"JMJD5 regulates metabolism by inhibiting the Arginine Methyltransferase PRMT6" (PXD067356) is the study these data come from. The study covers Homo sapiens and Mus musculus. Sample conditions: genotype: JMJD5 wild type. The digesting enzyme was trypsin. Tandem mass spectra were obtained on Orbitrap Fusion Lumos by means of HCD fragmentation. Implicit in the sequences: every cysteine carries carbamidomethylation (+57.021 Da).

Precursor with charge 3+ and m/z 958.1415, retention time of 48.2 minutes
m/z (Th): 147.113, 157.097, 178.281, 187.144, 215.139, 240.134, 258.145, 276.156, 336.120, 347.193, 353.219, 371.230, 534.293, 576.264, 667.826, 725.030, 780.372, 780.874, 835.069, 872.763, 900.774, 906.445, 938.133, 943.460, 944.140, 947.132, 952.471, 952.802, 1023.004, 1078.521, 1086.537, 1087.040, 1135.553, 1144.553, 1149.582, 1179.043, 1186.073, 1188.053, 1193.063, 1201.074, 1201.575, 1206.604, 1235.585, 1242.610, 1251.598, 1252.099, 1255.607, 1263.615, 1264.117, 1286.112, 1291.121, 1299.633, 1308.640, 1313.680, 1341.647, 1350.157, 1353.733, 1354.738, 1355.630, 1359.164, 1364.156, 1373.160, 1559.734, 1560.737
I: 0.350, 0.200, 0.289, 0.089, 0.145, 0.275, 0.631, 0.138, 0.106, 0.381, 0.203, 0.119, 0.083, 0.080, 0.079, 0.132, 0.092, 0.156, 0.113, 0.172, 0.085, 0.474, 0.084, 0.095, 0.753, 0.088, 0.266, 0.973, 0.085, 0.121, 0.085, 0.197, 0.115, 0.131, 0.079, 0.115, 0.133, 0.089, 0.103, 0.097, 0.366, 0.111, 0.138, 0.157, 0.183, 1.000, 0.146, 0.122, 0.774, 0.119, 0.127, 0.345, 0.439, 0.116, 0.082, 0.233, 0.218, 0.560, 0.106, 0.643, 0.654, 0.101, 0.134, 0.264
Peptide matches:
1) [Carbamyl]-ITITNDQNRLTPEEIERMVNDAEK (confidence 40%)
2) another sequence or form (confidence 60%)
Precursor neutral mass: 2871.403 Da
Marked peaks: 147.113 = y1, 157.097 = b1, 240.134 = b2-H2O, 258.145 = b2, 276.156 = y2, 347.193 = y3, 353.219 = b3-H2O, 371.230 = b3, 576.264 = y5, 780.372 = y13(2+), 780.874 = y13(2+)+i, 952.471 = prec-NH3(3+), 1086.537 = y18(2+), 1087.040 = y18(2+)+i, 1201.074 = y20(2+), 1251.598 = y21(2+), 1263.615 = b21(2+), 1299.633 = y22-NH3(2+), 1313.680 = b11, 1350.157 = y23-NH3(2+), 1559.734 = y13